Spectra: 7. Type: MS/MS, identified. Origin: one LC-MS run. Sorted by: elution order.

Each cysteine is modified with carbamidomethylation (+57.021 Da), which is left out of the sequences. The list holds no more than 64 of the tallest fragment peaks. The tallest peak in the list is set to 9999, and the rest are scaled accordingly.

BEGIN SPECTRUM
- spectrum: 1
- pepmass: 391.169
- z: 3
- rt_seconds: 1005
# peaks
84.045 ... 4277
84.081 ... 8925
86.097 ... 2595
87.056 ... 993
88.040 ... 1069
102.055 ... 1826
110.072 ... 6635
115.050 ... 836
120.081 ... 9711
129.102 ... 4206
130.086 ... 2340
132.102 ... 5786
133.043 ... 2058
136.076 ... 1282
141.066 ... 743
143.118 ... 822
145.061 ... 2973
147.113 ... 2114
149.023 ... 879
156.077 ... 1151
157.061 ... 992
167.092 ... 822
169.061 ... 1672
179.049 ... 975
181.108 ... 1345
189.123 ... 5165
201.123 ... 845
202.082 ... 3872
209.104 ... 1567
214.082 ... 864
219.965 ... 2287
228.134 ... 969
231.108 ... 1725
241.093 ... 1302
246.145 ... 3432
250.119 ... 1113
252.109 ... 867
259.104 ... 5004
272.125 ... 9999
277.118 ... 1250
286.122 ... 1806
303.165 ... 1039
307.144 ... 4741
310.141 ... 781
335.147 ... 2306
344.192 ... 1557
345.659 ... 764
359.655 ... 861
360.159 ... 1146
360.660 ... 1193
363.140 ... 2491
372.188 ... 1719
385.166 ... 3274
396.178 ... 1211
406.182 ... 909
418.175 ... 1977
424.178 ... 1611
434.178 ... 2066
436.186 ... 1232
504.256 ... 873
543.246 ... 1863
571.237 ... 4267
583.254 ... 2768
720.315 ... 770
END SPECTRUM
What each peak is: 84.045 = imm E-H2O, 84.081 = imm K-NH3, 102.055 = a1+, 110.072 = imm H, 120.081 = imm F, 129.102 = y1-H2O+, 130.086 = y1-NH3+, 133.043 = imm C(cam), 147.113 = y1+, 169.061 = b2-H2O+, 252.109 = int GGH, 286.122 = b6-H2O++, 307.144 = y2+, 310.141 = y7+++, 359.655 = b7-H2O++, 360.660 = y5++, 363.140 = b4-H2O+, 385.166 = precursor-H2O+++, 396.178 = y6++, 418.175 = y3-H2O+, 424.178 = b8-H2O++, 434.178 = b5-H2O+, 436.186 = y3+, 571.237 = b6-H2O+, 583.254 = y4+, 720.315 = y5+
Putative IDs:
1. EGGHAHFECK (prob. 99%)

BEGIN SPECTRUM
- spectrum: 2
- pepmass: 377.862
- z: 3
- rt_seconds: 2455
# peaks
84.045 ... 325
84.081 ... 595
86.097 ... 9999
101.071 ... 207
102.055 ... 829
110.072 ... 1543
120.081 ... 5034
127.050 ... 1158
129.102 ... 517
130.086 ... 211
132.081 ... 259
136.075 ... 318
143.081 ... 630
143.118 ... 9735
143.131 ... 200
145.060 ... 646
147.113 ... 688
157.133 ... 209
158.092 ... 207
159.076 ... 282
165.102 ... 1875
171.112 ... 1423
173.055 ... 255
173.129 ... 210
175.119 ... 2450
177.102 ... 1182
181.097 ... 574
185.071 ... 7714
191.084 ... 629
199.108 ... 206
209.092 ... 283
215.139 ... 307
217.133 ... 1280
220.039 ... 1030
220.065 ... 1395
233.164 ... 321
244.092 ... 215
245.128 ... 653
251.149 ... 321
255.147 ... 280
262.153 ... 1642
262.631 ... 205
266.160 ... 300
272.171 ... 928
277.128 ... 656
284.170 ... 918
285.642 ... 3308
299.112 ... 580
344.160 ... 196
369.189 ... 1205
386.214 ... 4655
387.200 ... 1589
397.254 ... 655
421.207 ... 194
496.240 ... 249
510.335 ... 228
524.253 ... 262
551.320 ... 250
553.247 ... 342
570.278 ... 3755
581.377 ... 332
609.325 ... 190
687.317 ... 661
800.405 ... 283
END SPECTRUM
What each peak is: 86.097 = imm L/I, 110.072 = imm H, 136.075 = imm Y, 158.092 = y1-NH3+, 173.129 = a2+, 175.119 = y1+, 262.631 = y4++, 344.160 = y5++, 369.189 = y3-H2O+, 387.200 = y3+, 524.253 = y4+, 687.317 = y5+, 800.405 = y6+
Putative IDs:
1. LSMLYHPDR (prob. 85%)
2. another sequence or form (prob. 15%)

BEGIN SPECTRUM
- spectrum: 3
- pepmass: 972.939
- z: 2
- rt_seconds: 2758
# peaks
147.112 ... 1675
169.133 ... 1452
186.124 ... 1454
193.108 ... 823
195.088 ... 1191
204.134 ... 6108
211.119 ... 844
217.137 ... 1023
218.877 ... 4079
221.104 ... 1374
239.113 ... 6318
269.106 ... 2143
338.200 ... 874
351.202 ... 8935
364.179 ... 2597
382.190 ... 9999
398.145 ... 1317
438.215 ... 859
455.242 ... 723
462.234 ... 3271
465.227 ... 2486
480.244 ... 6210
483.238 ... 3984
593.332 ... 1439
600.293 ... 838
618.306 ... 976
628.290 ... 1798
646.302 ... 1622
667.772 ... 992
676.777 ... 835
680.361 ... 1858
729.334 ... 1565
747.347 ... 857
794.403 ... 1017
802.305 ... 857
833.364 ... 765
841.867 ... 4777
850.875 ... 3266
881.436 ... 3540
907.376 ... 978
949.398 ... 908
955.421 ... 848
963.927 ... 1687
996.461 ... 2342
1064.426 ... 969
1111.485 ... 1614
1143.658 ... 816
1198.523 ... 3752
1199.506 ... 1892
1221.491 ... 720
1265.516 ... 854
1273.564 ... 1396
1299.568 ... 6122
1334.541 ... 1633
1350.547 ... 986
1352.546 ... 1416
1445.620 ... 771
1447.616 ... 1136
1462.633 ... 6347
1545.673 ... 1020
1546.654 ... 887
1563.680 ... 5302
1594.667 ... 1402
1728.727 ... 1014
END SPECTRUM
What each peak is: 147.112 = y1+, 186.124 = y2-H2O+, 204.134 = y2+, 211.119 = int HT-CO, 217.137 = a2+, 221.104 = int HT-H2O, 239.113 = int HT, 269.106 = int MH, 351.202 = y3+, 364.179 = b3-H2O+, 382.190 = b3+, 455.242 = a4+, 462.234 = y4-H2O+, 465.227 = b4-H2O+, 480.244 = y4+, 483.238 = b4+, 593.332 = y5+, 618.306 = a5+, 628.290 = b5-H2O+, 646.302 = b5+, 667.772 = b12-H2O++, 676.777 = b12++, 680.361 = y6+, 729.334 = b6-H2O+, 747.347 = b6+, 794.403 = y7+, 841.867 = y15-H2O++, 850.875 = y15++, 881.436 = y8+, 963.927 = precursor-H2O++, 996.461 = y9+, 1064.426 = b9+, 1111.485 = y10+, 1198.523 = y11+, 1265.516 = b11+, 1299.568 = y12+, 1334.541 = b12-H2O+, 1352.546 = b12+, 1447.616 = b13-H2O+, 1462.633 = y13+, 1545.673 = y14-H2O+, 1546.654 = y14-NH3+, 1563.680 = y14+, 1594.667 = b14+
Putative IDs:
1. LMHTYTSDDSNSIEFGK (prob. 99%)

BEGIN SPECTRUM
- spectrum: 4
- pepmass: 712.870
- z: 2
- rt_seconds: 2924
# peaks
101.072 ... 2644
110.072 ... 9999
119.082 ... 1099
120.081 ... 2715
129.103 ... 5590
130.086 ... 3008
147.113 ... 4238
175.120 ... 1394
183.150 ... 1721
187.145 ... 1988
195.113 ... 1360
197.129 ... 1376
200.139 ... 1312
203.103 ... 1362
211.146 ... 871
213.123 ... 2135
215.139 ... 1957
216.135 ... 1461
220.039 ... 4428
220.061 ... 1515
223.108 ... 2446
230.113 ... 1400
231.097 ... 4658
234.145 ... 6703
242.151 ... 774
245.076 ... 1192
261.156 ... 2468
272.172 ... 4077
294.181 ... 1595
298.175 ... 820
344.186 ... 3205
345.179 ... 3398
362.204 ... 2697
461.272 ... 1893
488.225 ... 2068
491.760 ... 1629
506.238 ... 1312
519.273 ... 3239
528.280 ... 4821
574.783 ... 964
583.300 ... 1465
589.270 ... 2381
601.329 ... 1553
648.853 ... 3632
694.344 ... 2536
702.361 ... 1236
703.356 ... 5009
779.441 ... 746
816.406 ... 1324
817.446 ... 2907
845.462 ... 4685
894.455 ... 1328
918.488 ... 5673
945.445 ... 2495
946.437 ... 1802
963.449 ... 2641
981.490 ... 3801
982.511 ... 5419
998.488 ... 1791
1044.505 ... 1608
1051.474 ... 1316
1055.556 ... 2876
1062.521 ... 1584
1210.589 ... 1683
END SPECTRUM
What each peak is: 101.072 = imm Q, 120.081 = imm F, 129.103 = y1-H2O+, 130.086 = y1-NH3+, 147.113 = y1+, 187.145 = a2+, 197.129 = b2-H2O+, 215.139 = b2+, 294.181 = y2+, 298.175 = b3-H2O+, 894.455 = y8+, 981.490 = y9+, 1210.589 = y11+
Putative IDs:
1. ITTQSDSELGVFK (prob. 99%)

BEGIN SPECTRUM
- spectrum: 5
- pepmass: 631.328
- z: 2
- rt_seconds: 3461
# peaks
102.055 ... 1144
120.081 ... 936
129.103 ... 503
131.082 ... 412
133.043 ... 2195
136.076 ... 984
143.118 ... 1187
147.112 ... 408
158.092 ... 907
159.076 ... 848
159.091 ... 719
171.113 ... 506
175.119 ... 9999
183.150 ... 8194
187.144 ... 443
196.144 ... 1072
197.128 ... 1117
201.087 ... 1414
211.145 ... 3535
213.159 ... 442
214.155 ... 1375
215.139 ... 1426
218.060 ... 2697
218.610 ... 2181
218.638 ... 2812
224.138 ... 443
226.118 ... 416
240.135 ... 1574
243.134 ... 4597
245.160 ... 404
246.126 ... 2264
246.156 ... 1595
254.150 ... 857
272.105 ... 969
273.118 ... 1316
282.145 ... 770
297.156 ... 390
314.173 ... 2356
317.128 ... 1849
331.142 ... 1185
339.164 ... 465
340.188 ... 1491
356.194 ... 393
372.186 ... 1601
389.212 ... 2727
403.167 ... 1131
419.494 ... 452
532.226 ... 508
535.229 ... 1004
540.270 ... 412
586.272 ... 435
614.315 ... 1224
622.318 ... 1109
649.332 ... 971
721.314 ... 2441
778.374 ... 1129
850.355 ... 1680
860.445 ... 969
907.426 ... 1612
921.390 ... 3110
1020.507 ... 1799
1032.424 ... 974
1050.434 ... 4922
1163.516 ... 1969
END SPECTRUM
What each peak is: 102.055 = imm E, 158.092 = y1-NH3+, 175.119 = y1+, 214.155 = a2+, 224.138 = b2-H2O+, 622.318 = precursor-H2O++, 649.332 = y5+, 778.374 = y6+, 907.426 = y7+, 1020.507 = y8+
Putative IDs:
1. QLLEEMETLR (prob. 99%)

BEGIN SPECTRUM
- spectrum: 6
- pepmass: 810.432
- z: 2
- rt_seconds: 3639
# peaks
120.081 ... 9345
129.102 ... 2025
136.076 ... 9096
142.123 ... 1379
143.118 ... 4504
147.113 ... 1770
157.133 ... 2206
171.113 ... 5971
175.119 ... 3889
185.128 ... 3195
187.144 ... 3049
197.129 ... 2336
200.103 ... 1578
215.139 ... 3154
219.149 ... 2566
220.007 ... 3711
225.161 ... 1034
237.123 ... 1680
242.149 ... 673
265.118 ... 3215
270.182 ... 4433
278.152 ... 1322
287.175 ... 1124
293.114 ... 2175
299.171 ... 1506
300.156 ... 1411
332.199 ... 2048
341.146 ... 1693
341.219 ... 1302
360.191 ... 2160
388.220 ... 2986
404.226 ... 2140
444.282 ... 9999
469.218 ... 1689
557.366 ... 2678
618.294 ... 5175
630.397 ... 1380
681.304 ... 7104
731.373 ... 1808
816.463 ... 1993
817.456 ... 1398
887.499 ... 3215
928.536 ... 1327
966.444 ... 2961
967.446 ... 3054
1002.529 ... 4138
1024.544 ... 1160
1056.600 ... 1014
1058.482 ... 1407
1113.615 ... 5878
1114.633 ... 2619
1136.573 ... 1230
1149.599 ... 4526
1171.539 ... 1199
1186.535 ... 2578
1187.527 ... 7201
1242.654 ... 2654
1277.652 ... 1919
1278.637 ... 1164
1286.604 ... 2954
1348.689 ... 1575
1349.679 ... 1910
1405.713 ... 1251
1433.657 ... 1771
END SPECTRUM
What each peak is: 129.102 = y1-H2O+, 136.076 = imm Y, 147.113 = y1+, 187.144 = a2+, 197.129 = b2-H2O+, 215.139 = b2+, 360.191 = b3-H2O+, 444.282 = y4+, 557.366 = y5+, 928.536 = y8+, 1056.600 = y10+, 1113.615 = y11+, 1242.654 = y12+, 1405.713 = y13+
Putative IDs:
1. LTYEGGAEEILPSLK (prob. 99%)
Likely interfering peptide: AVVAQFDAGELITQR (2+, m/z 809.43): 171.113 = b2+, 175.119 = y1+, 270.182 = b3+, 341.219 = b4+, 404.226 = y3+, 630.397 = y5+, 731.373 = b7+, 816.463 = y7+, 887.499 = y8+, 1002.529 = y9+, 1277.652 = y11+, 1348.689 = y12+

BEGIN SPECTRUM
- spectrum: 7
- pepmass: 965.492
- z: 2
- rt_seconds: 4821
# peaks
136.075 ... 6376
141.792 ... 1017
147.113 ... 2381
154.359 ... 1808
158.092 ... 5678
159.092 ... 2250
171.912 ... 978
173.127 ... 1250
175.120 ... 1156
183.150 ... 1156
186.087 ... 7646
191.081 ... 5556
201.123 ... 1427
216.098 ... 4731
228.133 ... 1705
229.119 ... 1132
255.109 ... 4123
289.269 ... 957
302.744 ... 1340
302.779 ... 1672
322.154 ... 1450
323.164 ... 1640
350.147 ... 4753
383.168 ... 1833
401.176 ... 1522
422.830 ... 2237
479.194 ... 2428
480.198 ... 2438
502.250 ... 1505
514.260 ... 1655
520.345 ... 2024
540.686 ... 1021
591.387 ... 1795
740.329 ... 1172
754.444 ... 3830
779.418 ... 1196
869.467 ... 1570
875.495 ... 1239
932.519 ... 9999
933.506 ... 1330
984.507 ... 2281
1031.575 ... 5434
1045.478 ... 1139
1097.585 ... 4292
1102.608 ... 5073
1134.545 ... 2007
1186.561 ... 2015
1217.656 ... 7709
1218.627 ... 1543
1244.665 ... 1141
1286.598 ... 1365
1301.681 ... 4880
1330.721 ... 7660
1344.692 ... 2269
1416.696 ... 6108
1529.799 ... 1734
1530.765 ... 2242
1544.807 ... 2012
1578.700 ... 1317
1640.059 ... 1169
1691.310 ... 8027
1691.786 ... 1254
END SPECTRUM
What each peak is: 136.075 = imm Y, 147.113 = y1+, 158.092 = a2+, 186.087 = b2+, 255.109 = b3-H2O+, 383.168 = b4-H2O+, 401.176 = b4+, 514.260 = b5+, 520.345 = y4+, 591.387 = y5+, 754.444 = y6+, 869.467 = y7+, 984.507 = y8+, 1097.585 = y9+, 1244.665 = y10+, 1301.681 = y11+, 1416.696 = y12+, 1529.799 = y13+
Putative IDs:
1. NASQIDGFLDDYAFLIK (prob. 90%)
Likely interfering peptide: VSSIDVLDAVGSNIVVSTR (2+, m/z 966.03): 175.120 = y1+, 502.250 = b5+, 875.495 = y8+, 932.519 = y9+, 1031.575 = y10+, 1330.721 = y13+

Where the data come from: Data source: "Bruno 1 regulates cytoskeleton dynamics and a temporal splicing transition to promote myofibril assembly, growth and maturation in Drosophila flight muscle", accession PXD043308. Species sampled: Drosophila melanogaster. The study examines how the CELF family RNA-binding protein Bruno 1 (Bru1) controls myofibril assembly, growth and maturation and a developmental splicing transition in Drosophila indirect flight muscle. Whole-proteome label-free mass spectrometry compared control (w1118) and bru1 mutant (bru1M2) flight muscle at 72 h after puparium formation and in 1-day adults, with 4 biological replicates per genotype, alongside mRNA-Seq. Recorded for this sample: material: flight muscle. Digestion enzyme: trypsin. Instrument: Q Exactive HF, HCD.